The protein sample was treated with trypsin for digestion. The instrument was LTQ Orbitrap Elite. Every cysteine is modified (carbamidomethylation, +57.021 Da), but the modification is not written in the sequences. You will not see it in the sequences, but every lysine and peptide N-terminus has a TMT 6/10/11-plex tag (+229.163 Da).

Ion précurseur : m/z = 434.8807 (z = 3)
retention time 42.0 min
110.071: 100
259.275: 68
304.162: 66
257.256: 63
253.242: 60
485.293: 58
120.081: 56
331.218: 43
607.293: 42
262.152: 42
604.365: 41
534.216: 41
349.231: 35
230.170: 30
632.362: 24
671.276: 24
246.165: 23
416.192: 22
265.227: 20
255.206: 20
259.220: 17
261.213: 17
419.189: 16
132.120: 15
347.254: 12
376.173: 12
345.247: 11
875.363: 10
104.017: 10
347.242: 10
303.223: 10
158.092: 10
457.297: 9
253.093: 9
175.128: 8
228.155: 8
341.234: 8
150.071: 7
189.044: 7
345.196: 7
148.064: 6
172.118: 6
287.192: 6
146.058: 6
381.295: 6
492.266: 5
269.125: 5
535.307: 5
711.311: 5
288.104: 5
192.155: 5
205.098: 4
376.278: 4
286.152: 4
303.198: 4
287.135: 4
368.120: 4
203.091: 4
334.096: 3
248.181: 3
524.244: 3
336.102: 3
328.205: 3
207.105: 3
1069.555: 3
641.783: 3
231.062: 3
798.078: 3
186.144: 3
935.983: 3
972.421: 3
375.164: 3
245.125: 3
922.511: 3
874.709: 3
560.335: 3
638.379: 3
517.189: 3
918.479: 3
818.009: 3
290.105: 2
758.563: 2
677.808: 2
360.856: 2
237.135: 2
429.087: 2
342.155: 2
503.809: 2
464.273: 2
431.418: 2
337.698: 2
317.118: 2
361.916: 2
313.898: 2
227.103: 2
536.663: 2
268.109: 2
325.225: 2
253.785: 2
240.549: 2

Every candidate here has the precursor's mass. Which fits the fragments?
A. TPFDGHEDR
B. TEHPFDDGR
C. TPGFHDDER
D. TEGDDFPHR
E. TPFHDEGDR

(C)
Count the b and y ions that match: 4 for A, 2 for B, 9 for C, 2 for D and 3 for E.

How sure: secure, 99%
Ions assigned:
| m/z | ion |
|---|---|
| 304.162 | y(2)+ |
| 419.189 | y(3)+ |
| 534.216 | y(4)+ |
| 671.276 | y(5)+ |
| 875.363 | y(7)+ |
| 972.421 | y(8)+ |
| 331.218 | b(1)+ |
| 485.293 | b(3)+ |
| 632.362 | b(4)+ |
| 158.092 | y(1)-NH3+ |
| 286.152 | y(2)-H2O+ |
| 287.135 | y(2)-NH3+ |
| 517.189 | y(4)-NH3+ |
| 303.223 | a(1)+ |
| 457.297 | a(3)+ |
| 604.365 | a(4)+ |
| 342.155 | int GFH |
| 368.120 | int HDD |
| 110.071 | imm(H) |
| 120.081 | imm(F) |
| 230.170 | whole tag |